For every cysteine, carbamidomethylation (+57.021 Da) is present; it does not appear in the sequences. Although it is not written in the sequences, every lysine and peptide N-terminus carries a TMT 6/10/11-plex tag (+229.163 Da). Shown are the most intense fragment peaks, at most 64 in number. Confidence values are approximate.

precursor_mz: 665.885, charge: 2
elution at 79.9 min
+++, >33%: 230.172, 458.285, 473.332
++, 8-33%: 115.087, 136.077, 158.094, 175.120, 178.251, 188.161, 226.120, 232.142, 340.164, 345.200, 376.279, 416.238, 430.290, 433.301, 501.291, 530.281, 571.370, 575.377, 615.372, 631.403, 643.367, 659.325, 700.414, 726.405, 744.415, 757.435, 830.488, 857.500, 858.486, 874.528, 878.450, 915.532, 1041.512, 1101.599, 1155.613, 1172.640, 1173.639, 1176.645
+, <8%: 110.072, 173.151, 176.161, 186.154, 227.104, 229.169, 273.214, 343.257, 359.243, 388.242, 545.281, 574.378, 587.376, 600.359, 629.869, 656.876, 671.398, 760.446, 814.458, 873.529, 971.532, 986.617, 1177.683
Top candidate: GEGGLTIIEGR (99%)
Explained intensity: 33%; Backbone bonds with an ion: 7 of 10; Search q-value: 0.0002; Organism: Desulfitobacterium hafniense; Neutral mass: 1329.755 Da
Ions assigned:
| m/z | ion |
|---|---|
| 175.12 | y1 |
| 232.14 | y2 |
| 915.53 | y9 |
| 416.24 | b2 |
| 530.28 | b4 |
| 643.37 | b5 |
| 744.42 | b6 |
| 857.50 | b7 |
| 158.09 | y1-NH3 |
| 726.41 | b6-H2O |
| 388.24 | a2 |
| 615.37 | a5 |
| 656.88 | parent-H2O(2+) |
| 230.17 | cleaved tag |
Likely also present: LDIADAQK/2 at m/z 666.41, with y1 376.28, b2 458.29, b3 571.37, y3 575.38, b5 757.44, y6 874.53

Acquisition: The biological source of the sample is Desulfitobacterium hafniense DCB-2. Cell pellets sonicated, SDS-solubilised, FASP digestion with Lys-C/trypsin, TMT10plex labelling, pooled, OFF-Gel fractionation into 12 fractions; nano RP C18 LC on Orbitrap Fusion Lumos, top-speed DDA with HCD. Sample details: strain: DCB-2; material: cells; extract: OFF-Gel peptide fraction; fraction: 01. enzyme=trypsin. The instrument in this experiment was Orbitrap Fusion Lumos; ions were fragmented by HCD.